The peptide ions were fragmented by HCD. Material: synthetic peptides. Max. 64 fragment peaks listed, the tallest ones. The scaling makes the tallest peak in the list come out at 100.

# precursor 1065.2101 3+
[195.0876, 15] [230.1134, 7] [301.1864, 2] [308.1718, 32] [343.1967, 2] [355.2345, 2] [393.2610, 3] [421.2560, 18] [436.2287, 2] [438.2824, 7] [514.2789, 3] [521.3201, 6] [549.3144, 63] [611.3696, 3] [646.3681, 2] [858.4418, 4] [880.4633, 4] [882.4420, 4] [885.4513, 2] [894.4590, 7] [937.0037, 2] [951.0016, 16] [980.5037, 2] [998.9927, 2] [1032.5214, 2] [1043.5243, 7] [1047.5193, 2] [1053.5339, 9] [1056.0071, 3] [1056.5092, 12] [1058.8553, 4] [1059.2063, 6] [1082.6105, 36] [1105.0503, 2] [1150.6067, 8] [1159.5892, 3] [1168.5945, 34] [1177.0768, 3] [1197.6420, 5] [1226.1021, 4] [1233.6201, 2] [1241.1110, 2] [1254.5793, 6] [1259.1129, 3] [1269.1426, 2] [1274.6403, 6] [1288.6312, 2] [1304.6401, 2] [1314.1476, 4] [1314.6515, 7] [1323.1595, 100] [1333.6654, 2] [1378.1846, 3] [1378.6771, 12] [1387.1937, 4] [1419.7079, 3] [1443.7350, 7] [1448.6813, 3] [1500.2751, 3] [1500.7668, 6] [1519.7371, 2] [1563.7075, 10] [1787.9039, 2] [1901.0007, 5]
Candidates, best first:
1. GHLLQPPDPGLTSNFGHLDDPGLARWTPGK | highly likely, 90%
Modified residues: none | Formula: C144H217N41O42 | Monoisotopic mass: 3192.6105 Da | Precursor error: -0.6 ppm | Explained intensity: 74%
Peak annotations:
195.0876,b2+
301.1864,y3+
308.1718,b3+
355.2345,internal LLQ
393.2610,a4+
421.2560,b4+
521.3201,a5+
549.3144,b5+
646.3681,b6+
858.4418,b8+
998.9927,b19++
1047.5193,b20-H2O++
1056.5092,b20++
1059.2063,parent-H2O+++
1082.6105,y10+
1105.0503,b21++
1159.5892,y22-H2O++
1168.5945,y22++
1197.6420,y11+
1226.1021,y23++
1274.6403,y24++
1314.1476,y25-H2O++
1314.6515,y25-NH3++
1323.1595,y25++
1378.1846,y26-H2O++
1378.6771,y26-NH3++
1387.1937,y26++
1443.7350,y27++
1500.2751,y28++
1500.7668,y28++ 13C